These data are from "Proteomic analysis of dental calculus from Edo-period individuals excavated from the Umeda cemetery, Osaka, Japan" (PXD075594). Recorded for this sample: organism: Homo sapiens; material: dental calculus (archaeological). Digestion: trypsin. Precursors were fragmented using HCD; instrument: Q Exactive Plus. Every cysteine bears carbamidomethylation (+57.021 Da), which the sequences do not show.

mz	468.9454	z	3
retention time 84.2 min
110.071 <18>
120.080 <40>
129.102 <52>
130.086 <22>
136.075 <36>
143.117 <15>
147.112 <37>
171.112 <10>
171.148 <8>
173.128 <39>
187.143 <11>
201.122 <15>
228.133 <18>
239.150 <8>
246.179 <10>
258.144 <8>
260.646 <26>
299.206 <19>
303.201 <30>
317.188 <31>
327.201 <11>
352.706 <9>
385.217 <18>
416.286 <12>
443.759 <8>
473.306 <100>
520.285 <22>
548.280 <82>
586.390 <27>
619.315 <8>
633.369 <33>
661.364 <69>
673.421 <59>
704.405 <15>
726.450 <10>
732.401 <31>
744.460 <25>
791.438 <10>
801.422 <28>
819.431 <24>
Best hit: VREYLASIGLGVK
Assignment confidence: 99%
Calculated monoisotopic mass: 1403.8136 Da
Precursor error: +0.5 ppm
Share of listed intensity explained: 87%
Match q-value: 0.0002
Residues the ladder does not order: V1-E3
Ion assignments: b2-17(2+) 120.080, y1-18 129.102, y1-17 130.086, imm Y 136.075, int(IG-28) 143.117, y1 147.112, int(IG) 171.112, int(SI-28) 173.128, int(SI) 201.122, int(GLG) 228.133, b2-17 239.150, y2 246.179, int(SIG) 258.144, y3 303.201, int(GLGV) 327.201, b3 385.217, y4 416.286, y5 473.306, a4 520.285, b4 548.280, y6 586.390, a5 633.369, b5 661.364, y7 673.421, a6 704.405, y8-18 726.450, b6 732.401, y8 744.460, a7 791.438, b7-18 801.422, b7 819.431